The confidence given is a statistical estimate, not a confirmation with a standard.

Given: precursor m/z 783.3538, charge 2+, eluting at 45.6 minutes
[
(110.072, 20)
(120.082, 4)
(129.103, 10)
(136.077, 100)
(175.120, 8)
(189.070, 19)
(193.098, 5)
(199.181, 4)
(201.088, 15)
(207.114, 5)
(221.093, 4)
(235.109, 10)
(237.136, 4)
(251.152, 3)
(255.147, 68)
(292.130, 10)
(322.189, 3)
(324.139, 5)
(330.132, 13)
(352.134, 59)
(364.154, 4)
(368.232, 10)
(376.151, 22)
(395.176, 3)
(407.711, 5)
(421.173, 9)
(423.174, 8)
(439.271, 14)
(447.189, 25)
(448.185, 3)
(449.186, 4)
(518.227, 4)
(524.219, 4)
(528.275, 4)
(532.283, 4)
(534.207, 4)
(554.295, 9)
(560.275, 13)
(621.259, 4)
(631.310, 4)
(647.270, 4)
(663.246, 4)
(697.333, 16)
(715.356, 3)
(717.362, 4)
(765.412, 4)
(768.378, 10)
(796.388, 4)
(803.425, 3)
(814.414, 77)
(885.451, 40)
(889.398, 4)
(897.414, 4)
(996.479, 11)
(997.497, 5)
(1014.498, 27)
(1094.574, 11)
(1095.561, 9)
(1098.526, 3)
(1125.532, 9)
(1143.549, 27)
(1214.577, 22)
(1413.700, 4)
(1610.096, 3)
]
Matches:
1) MGYAEEAPYDAIHV, probability 99%
Formula: C70H100N16O23S
Precursor error: +4.0 ppm
Intensity explained: 85%
Bond coverage: 11 of 13
Species: Homo sapiens
Measured neutral mass: 1564.693 Da
Residues the ladder does not order: M1-G2, H13-V14
Matched peaks: 136.077 [immonium Y], 814.414 [y7], 255.147 [y2], 352.134 [b3], 885.451 [y8], 1014.498 [y9], 1143.549 [y10], 447.189 [int(APYD)], 376.151 [int(PYD)], 1214.577 [y11], 110.072 [immonium H], 189.070 [b2], 697.333 [int(PYDAIH)], 201.088 [int(AE)], 439.271 [y4], 560.275 [int(PYDAI)], 330.132 [int(AEE)], 996.479 [y9-H2O], 368.232 [y3], 292.130 [int(GYA)], 235.109 [int(YA)], 421.173 [int(GYAE)], 1125.532 [y10-H2O], 554.295 [y5], 423.174 [b4], 407.711 [y7++], 324.139 [a3], 207.114 [int(YA-CO)], 193.098 [int(GY-CO)], 221.093 [int(GY)], 717.362 [y6], 237.136 [y2-H2O], 663.246 [b6-H2O], 534.207 [b5-H2O], 364.154 [int(YAE)], 395.176 [a4], 251.152 [int(IH)], 322.189 [int(AIH)]

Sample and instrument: Organism of origin: Homo sapiens. Fragmentation by HCD.